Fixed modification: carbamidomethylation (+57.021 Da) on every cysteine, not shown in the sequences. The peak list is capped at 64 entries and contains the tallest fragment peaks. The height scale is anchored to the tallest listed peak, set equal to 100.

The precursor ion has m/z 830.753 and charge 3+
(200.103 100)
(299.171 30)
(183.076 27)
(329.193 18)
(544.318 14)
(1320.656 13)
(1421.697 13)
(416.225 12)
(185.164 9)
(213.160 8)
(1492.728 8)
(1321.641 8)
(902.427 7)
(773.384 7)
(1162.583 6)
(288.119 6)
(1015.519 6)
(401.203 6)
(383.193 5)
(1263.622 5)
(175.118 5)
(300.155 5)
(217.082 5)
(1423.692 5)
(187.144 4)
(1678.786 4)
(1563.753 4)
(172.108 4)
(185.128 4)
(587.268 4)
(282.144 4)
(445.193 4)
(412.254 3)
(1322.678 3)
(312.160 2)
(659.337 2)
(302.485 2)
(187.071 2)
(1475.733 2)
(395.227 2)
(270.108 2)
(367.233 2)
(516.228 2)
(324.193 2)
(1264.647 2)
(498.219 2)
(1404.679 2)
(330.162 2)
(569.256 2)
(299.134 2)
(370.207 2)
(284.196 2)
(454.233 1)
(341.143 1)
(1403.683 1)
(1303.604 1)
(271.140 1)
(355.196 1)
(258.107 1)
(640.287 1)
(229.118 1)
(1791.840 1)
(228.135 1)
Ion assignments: {"175.118": "y1", "329.193": "y3", "416.225": "y4", "544.318": "y5", "659.337": "y6", "773.384": "y7", "902.427": "y8", "1015.519": "y9", "1162.583": "y10", "1263.622": "y11", "1320.656": "y12", "1421.697": "y13", "1492.728": "y14", "1563.753": "y15", "1678.786": "y16", "200.103": "b2", "299.171": "b3", "412.254": "b4", "1475.733": "b15", "1303.604": "y12-NH3", "1403.683": "y13-H2O", "1404.679": "y13-NH3", "183.076": "b2-NH3", "282.144": "b3-NH3", "395.227": "b4-NH3", "172.108": "a2", "185.128": "internal LA", "185.164": "internal VL-CO", "187.071": "internal AD", "213.160": "internal VL", "217.082": "internal DT", "228.135": "internal QV", "229.118": "internal LD", "258.107": "internal DAA", "270.108": "internal ADT-H2O", "284.196": "internal VLA", "288.119": "internal ADT", "300.155": "internal LAD", "370.207": "internal KSPG", "401.203": "internal LADT", "445.193": "internal DTLD"}
Match: AQVLADTLDAATGTFLENDKSPGR (almost certain, 99%)
Modified residues: none | Chemical formula: C106H172N30O39 | Explained intensity: 86% | Bonds covered: 18 of 23 | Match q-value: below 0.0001 | Precursor neutral mass: 2489.237 Da | Residues whose order the peaks leave open: A1-Q2, A5-L8, P22-G23

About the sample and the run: Taxonomy: Microbacterium sp. LEw-1055. Sample conditions: strain: Viu22. Enzyme: trypsin. Source instrument: Q Exactive HF.